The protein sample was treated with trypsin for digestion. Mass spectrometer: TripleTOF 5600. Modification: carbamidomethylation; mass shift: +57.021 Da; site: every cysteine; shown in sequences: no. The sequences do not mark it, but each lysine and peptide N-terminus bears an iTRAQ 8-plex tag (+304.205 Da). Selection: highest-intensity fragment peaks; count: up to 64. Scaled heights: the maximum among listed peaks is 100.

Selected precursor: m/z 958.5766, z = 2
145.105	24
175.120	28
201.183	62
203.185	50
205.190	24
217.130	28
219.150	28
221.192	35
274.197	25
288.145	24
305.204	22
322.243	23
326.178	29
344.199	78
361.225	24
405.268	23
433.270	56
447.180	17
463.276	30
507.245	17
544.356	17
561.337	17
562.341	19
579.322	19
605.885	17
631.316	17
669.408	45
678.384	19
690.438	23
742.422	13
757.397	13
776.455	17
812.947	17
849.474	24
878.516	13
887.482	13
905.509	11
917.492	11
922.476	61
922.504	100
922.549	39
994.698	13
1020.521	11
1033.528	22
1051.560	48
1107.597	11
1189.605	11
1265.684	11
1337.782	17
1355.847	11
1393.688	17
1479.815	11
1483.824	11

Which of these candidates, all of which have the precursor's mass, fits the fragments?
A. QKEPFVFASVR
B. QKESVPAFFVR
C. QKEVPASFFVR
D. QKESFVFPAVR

Answer A: QKEPFVFASVR. Matched b and y ions by option: 10 for A, 5 for B, 5 for C and 5 for D.

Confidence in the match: 0.99
Peak identities:
175.120	y1
344.199	y3-NH3
361.225	y3
433.270	b1
579.322	y5
669.408	b6²⁺
678.384	y6
742.422	y10²⁺
922.504	y8
1033.528	y9-H2O
1051.560	y9
1337.782	b6